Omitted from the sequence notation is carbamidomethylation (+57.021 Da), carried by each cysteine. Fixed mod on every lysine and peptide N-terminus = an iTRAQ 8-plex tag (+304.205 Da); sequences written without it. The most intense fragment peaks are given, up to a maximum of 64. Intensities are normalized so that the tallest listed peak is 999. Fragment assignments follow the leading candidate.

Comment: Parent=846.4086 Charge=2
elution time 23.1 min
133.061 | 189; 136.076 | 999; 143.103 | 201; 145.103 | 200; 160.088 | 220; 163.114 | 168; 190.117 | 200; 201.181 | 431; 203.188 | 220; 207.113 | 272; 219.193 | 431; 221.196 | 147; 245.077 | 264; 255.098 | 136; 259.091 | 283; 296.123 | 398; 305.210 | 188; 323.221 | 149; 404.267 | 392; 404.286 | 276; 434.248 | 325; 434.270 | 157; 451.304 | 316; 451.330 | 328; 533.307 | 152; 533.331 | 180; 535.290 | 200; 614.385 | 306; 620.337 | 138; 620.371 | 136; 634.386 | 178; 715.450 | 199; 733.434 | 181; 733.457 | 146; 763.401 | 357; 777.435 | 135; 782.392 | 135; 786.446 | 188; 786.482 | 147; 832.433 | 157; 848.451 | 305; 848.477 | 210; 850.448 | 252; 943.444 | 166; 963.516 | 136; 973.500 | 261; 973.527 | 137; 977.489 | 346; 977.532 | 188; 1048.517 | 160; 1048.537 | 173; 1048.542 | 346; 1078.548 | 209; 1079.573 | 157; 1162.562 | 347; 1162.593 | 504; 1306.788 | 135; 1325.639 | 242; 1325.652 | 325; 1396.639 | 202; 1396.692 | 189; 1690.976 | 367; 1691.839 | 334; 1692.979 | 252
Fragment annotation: y1 133.061 | y2 296.123 | b1 404.286 | b2 533.331 | b4 733.434 | b5 848.477 | b7 1048.542 | b8 1162.593 | b9 1325.652 | b10 1396.692 | Imm-Y 136.076
Possible peptides: {"VESIDEANYAYN": "very strong"}
Mods: only the fixed ones
Formula: C67[13C]7H110N17[15N]O27
Monoisotopic mass: 1690.7993 Da
Backbone bonds with an ion: 9 of 11
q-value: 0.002
Peptide ends: one end was not made by the enzyme
Order not fixed by the main ion series: S3-I4, E6-A7

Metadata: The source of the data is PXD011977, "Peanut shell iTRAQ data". Biological source: Arachis hypogaea. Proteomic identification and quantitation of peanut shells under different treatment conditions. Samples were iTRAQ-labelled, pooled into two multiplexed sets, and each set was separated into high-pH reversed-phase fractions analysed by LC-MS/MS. Conditions of this sample: run type: fraction series; material: shell; extract: high-pH reversed-phase peptide fraction; itraq channels: mixed treatment conditions. Proteins were cut into peptides with trypsin. Measurements were performed with TripleTOF 5600 as the instrument.